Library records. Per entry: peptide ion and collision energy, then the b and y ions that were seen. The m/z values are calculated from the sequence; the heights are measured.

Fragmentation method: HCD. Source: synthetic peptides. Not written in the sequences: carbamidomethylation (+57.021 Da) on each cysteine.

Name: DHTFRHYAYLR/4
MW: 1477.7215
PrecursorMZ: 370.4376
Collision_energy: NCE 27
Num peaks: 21
175.119 430 y1
226.137 40 y3(2+)
253.093 170 b2
265.461 60 b6(3+)
288.203 529 y2
319.816 30 b7(3+)
329.159 50 b5(2+)
343.495 80 b8(3+)
354.141 30 b3
397.688 879 b6(2+)
409.552 80 y9(3+)
451.266 999 y3
479.220 260 b7(2+)
489.767 30 y7(2+)
514.738 150 b8(2+)
522.303 330 y4
563.301 30 y8(2+)
613.825 40 y9(2+)
657.310 110 b5
685.367 70 y5
794.369 90 b6

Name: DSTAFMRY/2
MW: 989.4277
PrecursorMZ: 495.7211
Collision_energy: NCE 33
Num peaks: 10
182.081 170 y1
203.066 90 b2
304.114 30 b3
308.649 30 y4(2+)
338.182 90 y2
375.151 20 b4
469.223 340 y3
616.291 999 y4
687.328 789 y5
788.376 350 y6

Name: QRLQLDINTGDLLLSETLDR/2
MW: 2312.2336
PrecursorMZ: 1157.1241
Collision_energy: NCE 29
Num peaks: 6
175.119 999 y1
754.421 999 b6
1059.604 749 y9
1139.617 500 b10
1254.644 500 b11
1559.828 749 y14

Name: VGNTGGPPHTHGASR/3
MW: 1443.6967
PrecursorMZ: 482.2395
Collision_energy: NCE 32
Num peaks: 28
157.097 170 b2
175.119 70 y1
262.151 30 y2
264.138 30 y5(2+)
271.140 120 b3
314.662 50 y6(2+)
333.188 20 y3
372.188 60 b4
383.191 90 y7(2+)
390.210 210 y4
409.201 60 b9(2+)
431.718 140 y8(2+)
480.244 779 y9(2+)
508.755 390 y10(2+)
527.268 230 y5
528.255 150 b11(2+)
537.265 999 y11(2+)
556.765 20 b12(2+)
587.789 529 y12(2+)
628.316 270 y6
635.800 80 b14(2+)
644.811 180 y13(2+)
673.321 729 y14(2+)
765.375 150 y7
862.428 330 y8
959.481 70 y9
1016.502 20 y10
1073.524 50 y11

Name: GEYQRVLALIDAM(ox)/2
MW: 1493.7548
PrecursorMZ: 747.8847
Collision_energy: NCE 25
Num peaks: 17
166.053 809 y1
237.090 649 y2
352.117 759 y3
459.246 140 b8(2+)
465.201 400 y4
515.788 250 b9(2+)
572.330 120 b10(2+)
578.285 190 y5
629.843 170 b11(2+)
649.323 200 y6
733.363 100 b6
846.447 310 b7
917.484 380 b8
1030.568 829 b9
1143.652 999 b10
1258.679 310 b11
1329.716 290 b12

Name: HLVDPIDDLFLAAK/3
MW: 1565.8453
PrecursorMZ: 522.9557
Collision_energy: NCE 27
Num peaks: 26
147.113 30 y1
218.150 50 y2
251.150 60 b2
281.653 100 b5(2+)
289.187 110 y3
331.715 20 y6(2+)
338.195 50 b6(2+)
350.219 40 b3
395.708 30 b7(2+)
402.271 130 y4
453.222 20 b8(2+)
465.246 609 b4
509.764 10 b9(2+)
549.340 380 y5
551.811 20 y10(2+)
562.298 999 b5
583.298 10 b10(2+)
662.424 140 y6
675.382 100 b6
777.451 200 y7
790.409 30 b7
892.477 939 y8
905.436 190 b8
1005.562 10 y9
1018.520 40 b9
1165.589 10 b10

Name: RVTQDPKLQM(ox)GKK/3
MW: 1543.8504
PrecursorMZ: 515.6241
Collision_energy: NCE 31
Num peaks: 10
147.113 50 y1
424.755 30 y7(2+)
469.775 10 b8(2+)
473.281 999 y8(2+)
485.283 20 b4
600.310 869 b5
607.323 30 y5
699.880 40 b12(2+)
720.407 70 y6
848.502 20 y7

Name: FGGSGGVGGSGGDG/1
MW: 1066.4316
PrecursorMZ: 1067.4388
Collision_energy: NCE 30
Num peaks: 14
262.119 106 b3
392.141 153 y5
406.172 329 b5
449.163 341 y6
463.194 341 b6
506.184 999 y7
562.262 435 b7
605.253 235 y8
619.283 153 b8
662.274 529 y9
719.295 376 y10
763.337 176 b10
863.349 223 y12
920.370 141 y13

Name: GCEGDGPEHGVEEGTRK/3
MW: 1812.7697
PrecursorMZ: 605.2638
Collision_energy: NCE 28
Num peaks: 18
218.059 370 b2
347.102 100 b3
404.123 10 b4
438.233 10 y8(2+)
461.283 40 y4
506.762 40 y9(2+)
519.150 40 b5
548.212 10 b11(2+)
590.326 40 y5
619.810 80 y11(2+)
648.321 480 y12(2+)
705.834 130 y13(2+)
719.368 50 y6
734.345 829 y14(2+)
798.866 999 y15(2+)
818.437 10 y7
875.458 40 y8
1012.517 20 y9

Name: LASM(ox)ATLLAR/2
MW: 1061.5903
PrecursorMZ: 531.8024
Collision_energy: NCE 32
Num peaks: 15
175.119 149 y1
185.128 413 b2
246.156 161 y2
272.160 149 b3
359.240 172 y3
396.226 138 y7(2+)
419.196 34 b4
439.742 264 y8(2+)
472.324 253 y4
475.260 69 y9(2+)
573.372 562 y5
644.409 999 y6
791.444 195 y7
878.476 528 y8
949.514 184 y9

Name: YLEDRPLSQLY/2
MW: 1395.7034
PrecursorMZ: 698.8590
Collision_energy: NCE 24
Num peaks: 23
182.081 210 y1
277.155 320 b2
295.165 410 y2
406.197 90 b3
423.224 60 y3
487.751 30 b8(2+)
496.264 70 y8(2+)
510.256 80 y4
521.224 30 b4
551.780 859 b9(2+)
560.785 10 y9(2+)
608.322 929 b10(2+)
617.327 30 y10(2+)
677.325 180 b5
720.393 130 y6
876.494 50 y7
887.462 250 b7
974.494 200 b8
991.521 130 y8
1102.553 999 b9
1120.563 529 y9
1215.637 230 b10
1233.647 50 y10

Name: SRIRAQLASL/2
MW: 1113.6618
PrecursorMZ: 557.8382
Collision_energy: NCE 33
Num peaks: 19
132.102 349 y1
219.134 999 y2
244.140 151 b2
290.171 105 y3
292.685 105 b5(2+)
356.714 209 b6(2+)
403.255 35 y4
413.256 221 b7(2+)
448.775 569 b8(2+)
492.291 651 b9(2+)
513.326 128 b4
514.322 105 y9(2+)
531.314 23 y5
584.363 128 b5
712.421 46 b6
758.452 116 y7
825.505 23 b7
871.536 349 y8
896.542 46 b8

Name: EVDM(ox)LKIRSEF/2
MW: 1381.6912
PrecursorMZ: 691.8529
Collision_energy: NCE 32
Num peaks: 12
166.086 272 y1
229.118 114 b2
344.145 91 b3
446.766 136 y7(2+)
520.284 272 y8(2+)
538.262 409 y4
577.797 340 y9(2+)
609.313 318 b10(2+)
651.346 999 y5
779.441 681 y6
892.525 363 y7
1154.587 159 y9

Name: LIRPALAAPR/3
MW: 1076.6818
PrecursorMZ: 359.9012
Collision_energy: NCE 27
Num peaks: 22
136.589 30 y2(2+)
172.108 10 y3(2+)
175.119 140 y1
192.142 10 b3(2+)
207.627 10 y4(2+)
227.175 30 b2
272.172 350 y2
276.187 60 b5(2+)
332.729 30 b6(2+)
343.209 340 y3
348.214 20 y7(2+)
368.247 20 b7(2+)
383.277 80 b3
414.246 939 y4
426.264 599 y8(2+)
482.806 999 y9(2+)
527.330 90 y5
551.366 759 b5
598.367 20 y6
664.450 240 b6
695.420 100 y7
735.488 90 b7